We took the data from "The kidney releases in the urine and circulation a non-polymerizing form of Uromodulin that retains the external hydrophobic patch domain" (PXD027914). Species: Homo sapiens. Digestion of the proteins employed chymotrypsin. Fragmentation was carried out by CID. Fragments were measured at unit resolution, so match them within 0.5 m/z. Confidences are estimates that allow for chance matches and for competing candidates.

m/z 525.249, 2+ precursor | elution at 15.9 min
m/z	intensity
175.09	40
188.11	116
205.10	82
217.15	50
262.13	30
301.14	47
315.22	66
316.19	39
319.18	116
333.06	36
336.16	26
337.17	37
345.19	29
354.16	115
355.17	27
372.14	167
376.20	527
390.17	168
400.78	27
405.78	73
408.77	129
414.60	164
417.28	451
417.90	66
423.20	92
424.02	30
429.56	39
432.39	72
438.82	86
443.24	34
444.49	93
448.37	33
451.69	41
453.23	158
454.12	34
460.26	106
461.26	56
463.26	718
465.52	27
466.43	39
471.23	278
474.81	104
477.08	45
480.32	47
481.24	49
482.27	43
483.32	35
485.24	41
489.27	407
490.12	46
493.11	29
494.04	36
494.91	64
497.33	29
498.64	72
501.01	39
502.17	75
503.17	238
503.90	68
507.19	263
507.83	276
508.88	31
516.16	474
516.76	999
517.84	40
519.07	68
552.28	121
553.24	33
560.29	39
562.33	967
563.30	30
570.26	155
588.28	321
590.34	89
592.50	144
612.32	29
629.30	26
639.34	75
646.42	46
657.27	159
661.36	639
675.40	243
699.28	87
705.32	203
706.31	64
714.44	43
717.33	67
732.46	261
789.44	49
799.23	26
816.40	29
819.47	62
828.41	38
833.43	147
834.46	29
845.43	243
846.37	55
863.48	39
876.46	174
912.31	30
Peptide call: TDKDKEQW
Reliability: firm
Molecular formula: C45H68N12O17
Monoisotopic mass: 1048.4825 Da
Matched intensity: 22%
Cleavages seen: 7 of 7
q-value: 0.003
Protein match: L-lactate dehydrogenase A chain (LDHA, P00338)
Protein positions: 220-227
Taxon: Homo sapiens
Measured neutral mass: 1048.483 Da
Order taken from the database: none
Ions assigned: 205.10: y1, 217.15: b2, 333.06: y2, 345.19: b3, 417.28: y6^2, 443.24: b4-NH3, 460.26: b4, 474.81: y7^2, 516.16: p-H2O^2, 570.26: b5-H2O, 588.28: b5, 590.34: y4, 699.28: b6-H2O, 705.32: y5, 706.31: y5+i, 717.33: b6, 816.40: y6-NH3, 828.41: b7-NH3, 833.43: y6, 834.46: y6+i, 845.43: b7, 846.37: b7+i